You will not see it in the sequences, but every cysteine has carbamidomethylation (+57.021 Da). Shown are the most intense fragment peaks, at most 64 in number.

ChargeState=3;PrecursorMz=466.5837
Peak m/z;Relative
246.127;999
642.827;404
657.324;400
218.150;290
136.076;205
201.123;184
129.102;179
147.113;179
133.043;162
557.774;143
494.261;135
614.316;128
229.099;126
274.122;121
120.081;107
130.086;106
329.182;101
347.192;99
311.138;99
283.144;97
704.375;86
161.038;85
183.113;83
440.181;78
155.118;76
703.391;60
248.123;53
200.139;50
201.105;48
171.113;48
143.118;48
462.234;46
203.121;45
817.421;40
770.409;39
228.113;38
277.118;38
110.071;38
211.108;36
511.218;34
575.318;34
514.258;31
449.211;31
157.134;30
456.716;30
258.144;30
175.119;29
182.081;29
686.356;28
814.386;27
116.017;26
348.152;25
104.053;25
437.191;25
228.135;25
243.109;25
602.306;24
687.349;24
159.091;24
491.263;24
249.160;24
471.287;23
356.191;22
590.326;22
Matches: {"LGLSGRPDRPIGC": "probable"}
Modified residues: only the fixed ones
Elemental formula: C58H100N20O18S
Share of listed intensity explained: 18%
Backbone bonds with an ion: 6 of 12
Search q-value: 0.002
Protein's organism: Homo sapiens
Termini: one end was not made by the enzyme
Order not fixed by the main ion series: G5-R6, P7-D8, R9-C13
Fragment ions: y5 at 602.306, y7 at 814.386, y9^2 at 514.258, y10^2 at 557.774, y11^2 at 614.316, y12^2 at 642.827, b2 at 171.113, y1-H2O at 161.038, a2 at 143.118, imm C(cam) at 133.043

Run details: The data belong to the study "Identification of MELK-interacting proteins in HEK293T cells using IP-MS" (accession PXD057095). Sample origin: Homo sapiens. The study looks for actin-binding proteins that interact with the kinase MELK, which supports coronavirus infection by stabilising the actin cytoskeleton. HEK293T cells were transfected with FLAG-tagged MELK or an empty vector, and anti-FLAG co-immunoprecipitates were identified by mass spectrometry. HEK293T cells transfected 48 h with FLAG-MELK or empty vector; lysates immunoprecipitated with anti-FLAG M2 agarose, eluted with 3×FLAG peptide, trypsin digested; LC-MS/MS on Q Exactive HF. Experimental condition: strain: HEK293T; material: cell lysate; extract: anti-FLAG immunoprecipitate, 3×FLAG peptide eluate; time: 48 h after transfection. Cleaved with trypsin. Acquisition details: instrument Q Exactive HF, fragmentation HCD.